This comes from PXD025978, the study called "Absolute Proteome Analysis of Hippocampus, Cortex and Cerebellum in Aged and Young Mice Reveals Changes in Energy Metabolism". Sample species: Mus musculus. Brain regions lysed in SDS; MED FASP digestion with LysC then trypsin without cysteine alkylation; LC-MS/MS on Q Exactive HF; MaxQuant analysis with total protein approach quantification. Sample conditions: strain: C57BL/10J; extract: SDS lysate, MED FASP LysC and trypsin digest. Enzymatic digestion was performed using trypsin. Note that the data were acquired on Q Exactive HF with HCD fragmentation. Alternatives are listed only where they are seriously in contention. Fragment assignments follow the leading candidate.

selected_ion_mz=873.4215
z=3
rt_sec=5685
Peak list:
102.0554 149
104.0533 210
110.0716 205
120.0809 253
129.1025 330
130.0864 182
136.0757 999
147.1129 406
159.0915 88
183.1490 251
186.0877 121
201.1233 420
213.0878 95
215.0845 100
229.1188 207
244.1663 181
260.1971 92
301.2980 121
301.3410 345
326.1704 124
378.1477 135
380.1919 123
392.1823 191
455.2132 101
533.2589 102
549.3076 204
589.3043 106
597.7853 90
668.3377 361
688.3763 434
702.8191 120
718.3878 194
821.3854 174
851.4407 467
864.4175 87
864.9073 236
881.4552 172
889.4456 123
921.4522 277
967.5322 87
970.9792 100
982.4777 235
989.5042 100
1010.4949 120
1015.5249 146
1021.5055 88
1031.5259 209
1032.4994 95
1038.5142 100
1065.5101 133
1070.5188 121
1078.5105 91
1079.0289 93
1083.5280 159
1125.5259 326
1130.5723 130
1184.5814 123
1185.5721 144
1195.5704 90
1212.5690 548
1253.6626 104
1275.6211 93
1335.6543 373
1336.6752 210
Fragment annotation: 104.0533 -> imm M; 129.1025 -> y1-H2O; 130.0864 -> y1-NH3; 136.0757 -> imm Y; 147.1129 -> y1; 201.1233 -> a2; 229.1188 -> b2; 392.1823 -> b3; 821.3854 -> y15++; 864.9073 -> y16++; 889.4456 -> y17-CH4SO++; 921.4522 -> y17++; 970.9792 -> y18++; 989.5042 -> y19-CH4SO++; 1015.5249 -> y9; 1021.5055 -> y19++; 1078.5105 -> y20++; 1195.5704 -> y22++; 1275.6211 -> b13-H2O
Candidate: DLYANTVLSGGTTM[+15.9949]YPGIADRMQK
How sure: 45%
Alternative assignments: DLYANTVLSGGTTMYPGIADRM[+15.9949]QK (20%); DLYANTVLSGGTTMYPGLADRM[+15.9949]QK (20%)
Neutral mass: 2617.243 Da